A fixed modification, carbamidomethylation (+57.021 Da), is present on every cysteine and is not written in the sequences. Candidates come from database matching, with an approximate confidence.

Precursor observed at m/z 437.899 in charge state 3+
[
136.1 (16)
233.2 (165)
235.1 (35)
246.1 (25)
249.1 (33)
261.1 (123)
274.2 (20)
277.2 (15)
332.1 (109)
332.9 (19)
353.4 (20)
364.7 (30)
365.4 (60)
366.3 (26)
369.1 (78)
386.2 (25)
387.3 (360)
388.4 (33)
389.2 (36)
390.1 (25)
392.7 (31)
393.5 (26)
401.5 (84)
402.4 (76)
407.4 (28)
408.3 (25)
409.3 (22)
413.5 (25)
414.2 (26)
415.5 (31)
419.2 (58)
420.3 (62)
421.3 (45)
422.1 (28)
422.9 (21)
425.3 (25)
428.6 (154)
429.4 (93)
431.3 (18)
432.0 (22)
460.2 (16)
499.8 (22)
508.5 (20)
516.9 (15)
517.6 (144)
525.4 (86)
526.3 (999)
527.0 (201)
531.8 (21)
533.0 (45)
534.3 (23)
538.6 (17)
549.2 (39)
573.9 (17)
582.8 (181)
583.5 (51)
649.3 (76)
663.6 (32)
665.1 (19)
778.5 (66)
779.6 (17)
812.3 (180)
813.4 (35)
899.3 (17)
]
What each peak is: 387.3 [y3+ +PHK(+6.02)], 663.6 [y5+ +YI], 332.1 [y5++], 778.5 [y6+ +D], 526.3 [y8++ +CL], 582.8 [y9++ +L], 261.1 [b2+ +FL], 534.3 [b4+ +CL], 649.3 [b5+ +D], 812.3 [b6+ +Y], 517.6 [y8-H2O++], 233.2 [a2+], 136.1 [Y immonium], 388.4 [y3+ 13C], 779.6 [y6+ 13C], 813.4 [b6+ 13C]
Peptide candidates:
#1 FLCLDYIPHK(+6.02), probability 0.99
Molecular formula: C56[13C]6H92N14O15S
Backbone bonds with an ion: 6 of 9
Source protein: Caspase-8 (Casp8, O89110)
Measured neutral mass: 1310.675 Da

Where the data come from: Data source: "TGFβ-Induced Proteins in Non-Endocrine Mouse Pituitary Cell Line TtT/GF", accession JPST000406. The sample was sourced from Mus musculus. Recorded for this sample: strain: TtT/GF; material: cultured cells; silac mix: vehicle (light) and TGFβ (heavy); fraction: fraction 15. The protein sample was treated with trypsin for digestion. The instrument used was LTQ Orbitrap. Fragment masses are of low resolution, good to about 0.5 m/z.